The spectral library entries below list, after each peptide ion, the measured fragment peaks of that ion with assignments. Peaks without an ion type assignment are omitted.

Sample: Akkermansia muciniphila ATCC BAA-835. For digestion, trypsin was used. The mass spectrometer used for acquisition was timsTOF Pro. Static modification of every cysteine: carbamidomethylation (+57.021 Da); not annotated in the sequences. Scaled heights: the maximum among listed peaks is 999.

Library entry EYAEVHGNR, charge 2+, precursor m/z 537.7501
m/z 265.116 intensidad 144 = a2
m/z 291.658 intensidad 78 = y5²⁺
m/z 346.137 intensidad 122 = b3-H2O
m/z 346.185 intensidad 223 = y3
m/z 391.696 intensidad 140 = y7²⁺
m/z 475.180 intensidad 154 = b4-H2O
m/z 483.241 intensidad 552 = y4
m/z 493.187 intensidad 127 = b4
m/z 528.746 intensidad 424 = precursor-H2O²⁺
m/z 582.310 intensidad 296 = y5
m/z 711.348 intensidad 459 = y6
m/z 765.358 intensidad 87 = y7-NH3
m/z 1074.493 intensidad 999 = precursor
Confidence in the match: 99%

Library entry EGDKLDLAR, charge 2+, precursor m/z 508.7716
m/z 359.238 intensidad 90 = y3
m/z 412.181 intensidad 34 = b4-H2O
m/z 430.192 intensidad 15 = b4
m/z 474.265 intensidad 325 = y4
m/z 515.281 intensidad 19 = a5
m/z 525.265 intensidad 33 = b5-H2O
m/z 543.276 intensidad 16 = b5
m/z 587.350 intensidad 340 = y5
m/z 640.287 intensidad 24 = b6-H2O
m/z 658.302 intensidad 32 = b6
m/z 715.442 intensidad 74 = y6
m/z 830.475 intensidad 69 = y7
m/z 869.483 intensidad 19 = y8-H2O
m/z 887.490 intensidad 104 = y8
m/z 1016.534 intensidad 999 = precursor
Confidence in the match: 99%